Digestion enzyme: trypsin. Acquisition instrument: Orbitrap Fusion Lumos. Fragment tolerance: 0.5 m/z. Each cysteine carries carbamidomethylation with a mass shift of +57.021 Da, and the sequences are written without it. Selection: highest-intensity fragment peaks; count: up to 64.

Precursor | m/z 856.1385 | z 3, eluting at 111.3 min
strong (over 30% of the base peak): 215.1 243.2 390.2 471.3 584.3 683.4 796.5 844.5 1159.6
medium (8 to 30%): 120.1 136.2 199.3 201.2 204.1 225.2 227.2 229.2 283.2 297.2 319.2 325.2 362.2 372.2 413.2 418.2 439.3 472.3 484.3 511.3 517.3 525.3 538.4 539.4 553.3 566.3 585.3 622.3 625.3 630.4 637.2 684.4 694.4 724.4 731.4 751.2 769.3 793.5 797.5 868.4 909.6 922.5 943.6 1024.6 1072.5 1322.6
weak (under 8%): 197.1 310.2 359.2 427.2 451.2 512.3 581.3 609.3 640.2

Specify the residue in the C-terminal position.
K, that is, lysine.

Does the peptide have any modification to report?
No, there is none to report.

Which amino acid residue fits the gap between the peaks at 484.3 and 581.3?
A residue mass of 97.1, that of proline (P), matches the observed gap of 97.0.

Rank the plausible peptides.
LLADAPLVEVADGDYDIIVLPGGIK [99%]

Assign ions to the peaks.
immonium Y	136.2
b2	227.2
b4	413.2
y5	471.3
y5 isotope	472.3
b5	484.3
a6	553.3
y6-H2O	566.3
b6	581.3
y6	584.3
y6 isotope	585.3
y7	683.4
y7 isotope	684.4
b7	694.4
b8	793.5
y8	796.5
y8 isotope	797.5
y9	909.6
b9	922.5
y10	1024.6

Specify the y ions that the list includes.
y5, y6, y7, y8, y9 and y10.

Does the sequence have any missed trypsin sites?
Zero missed sites.

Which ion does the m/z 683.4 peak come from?
For m/z 683.4, the assignment is y7: the last 7 residues (VLPGGIK), charge 1+.

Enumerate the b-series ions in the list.
b2, b4, b5, b6, b7, b8 and b9.